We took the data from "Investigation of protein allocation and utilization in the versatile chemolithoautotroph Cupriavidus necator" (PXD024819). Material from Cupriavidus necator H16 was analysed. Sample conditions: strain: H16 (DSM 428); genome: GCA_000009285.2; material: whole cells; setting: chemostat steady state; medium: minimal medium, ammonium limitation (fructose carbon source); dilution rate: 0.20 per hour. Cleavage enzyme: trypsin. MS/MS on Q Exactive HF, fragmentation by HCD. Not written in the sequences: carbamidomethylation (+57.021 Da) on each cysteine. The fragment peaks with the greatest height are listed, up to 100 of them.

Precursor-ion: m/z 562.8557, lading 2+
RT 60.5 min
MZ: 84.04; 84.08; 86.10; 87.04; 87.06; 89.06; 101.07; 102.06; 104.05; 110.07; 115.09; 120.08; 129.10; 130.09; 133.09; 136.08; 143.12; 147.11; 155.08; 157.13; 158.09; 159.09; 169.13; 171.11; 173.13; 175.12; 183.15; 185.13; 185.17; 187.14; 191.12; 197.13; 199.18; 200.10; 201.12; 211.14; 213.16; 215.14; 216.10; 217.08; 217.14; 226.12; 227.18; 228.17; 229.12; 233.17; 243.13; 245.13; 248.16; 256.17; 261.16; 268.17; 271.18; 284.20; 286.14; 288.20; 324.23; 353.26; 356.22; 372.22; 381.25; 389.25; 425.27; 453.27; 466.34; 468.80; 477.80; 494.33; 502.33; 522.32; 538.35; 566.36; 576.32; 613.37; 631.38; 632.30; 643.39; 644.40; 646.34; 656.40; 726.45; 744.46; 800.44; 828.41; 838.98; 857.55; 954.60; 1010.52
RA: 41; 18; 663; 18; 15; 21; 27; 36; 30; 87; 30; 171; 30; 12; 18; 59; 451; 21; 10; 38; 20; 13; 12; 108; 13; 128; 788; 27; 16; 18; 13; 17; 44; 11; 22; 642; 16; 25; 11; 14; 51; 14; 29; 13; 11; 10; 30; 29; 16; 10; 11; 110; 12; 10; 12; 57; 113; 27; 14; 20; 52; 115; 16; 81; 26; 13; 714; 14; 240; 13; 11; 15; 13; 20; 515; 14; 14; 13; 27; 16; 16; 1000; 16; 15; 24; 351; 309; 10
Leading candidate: GLPLLEITLR
Probability: 0.99
Other possibilities: none in contention
Modified residues: none | Chemical formula: C52H93N13O14 | Precursor error: +0.3 ppm | Bonds covered: 8 of 9 | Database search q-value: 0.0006 | Organism: Cupriavidus necator | Observed mass: 1123.697 Da | Order not shown by the fragments: G1-L2
Interpreted peaks: 84.04 (immonium E-H2O), 86.10 (immonium L/I), 102.06 (immonium E), 143.12 (a2), 158.09 (y1-NH3), 171.11 (b2), 175.12 (y1), 183.15 (internal LP-CO), 187.14 (internal IT-CO), 197.13 (internal IT-H2O), 199.18 (internal LL-CO), 211.14 (internal LP), 215.14 (internal IT), 227.18 (internal LL), 243.13 (internal LE), 268.17 (b3), 271.18 (y2-NH3), 288.20 (y2), 324.23 (internal LPL), 353.26 (a4), 356.22 (internal LLE), 372.22 (y3-NH3), 381.25 (b4), 389.25 (y3), 453.27 (internal PLLE), 466.34 (a5), 468.80 (y8-H2O++), 477.80 (y8++), 494.33 (b5), 502.33 (y4), 566.36 (internal PLLEI), 613.37 (y5-H2O), 631.38 (y5), 726.45 (y6-H2O), 744.46 (y6), 857.55 (y7), 954.60 (y8)